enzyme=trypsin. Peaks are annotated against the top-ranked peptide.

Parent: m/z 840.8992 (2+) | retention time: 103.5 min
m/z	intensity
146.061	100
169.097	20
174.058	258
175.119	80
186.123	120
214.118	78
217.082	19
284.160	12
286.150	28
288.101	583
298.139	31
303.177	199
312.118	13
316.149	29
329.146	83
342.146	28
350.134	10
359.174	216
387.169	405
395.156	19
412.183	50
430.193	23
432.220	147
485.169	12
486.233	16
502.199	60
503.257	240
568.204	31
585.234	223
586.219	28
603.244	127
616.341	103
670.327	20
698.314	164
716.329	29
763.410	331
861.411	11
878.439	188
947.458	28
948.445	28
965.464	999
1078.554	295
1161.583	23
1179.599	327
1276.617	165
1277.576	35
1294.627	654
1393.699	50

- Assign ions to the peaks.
  175.12 = y1 | 303.18 = y2 | 432.22 = y3 | 503.26 = y4 | 616.34 = y5 | 763.41 = y6 | 878.44 = y7 | 965.46 = y8 | 1078.55 = y9 | 1179.60 = y10 | 1294.63 = y11 | 1393.70 = y12 | 174.06 = b1 | 288.10 = b2 | 387.17 = b3 | 502.20 = b4 | 603.24 = b5 | 716.33 = b6 | 286.15 = y2-NH3 | 486.23 = y4-NH3 | 861.41 = y7-NH3 | 947.46 = y8-H2O | 948.45 = y8-NH3 | 1161.58 = y10-H2O | 1276.62 = y11-H2O | 485.17 = b4-NH3 | 585.23 = b5-H2O | 586.22 = b5-NH3 | 698.31 = b6-H2O | 359.17 = a3 | 186.12 = internal NV-CO | 214.12 = internal NV | 217.08 = internal DT | 298.14 = internal VDT-H2O | 316.15 = internal VDT | 329.15 = internal NVD | 350.13 = internal SDF | 430.19 = internal NVDT

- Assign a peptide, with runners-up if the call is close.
  [Acetyl]-MNVDTISDFLAEQR (prob. 0.99)

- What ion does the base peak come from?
  Identity of m/z 965.464: y8 - the last 8 residues (SDFLAEQR), charge 1+.

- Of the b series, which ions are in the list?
  b1, b2, b3, b4, b5 and b6.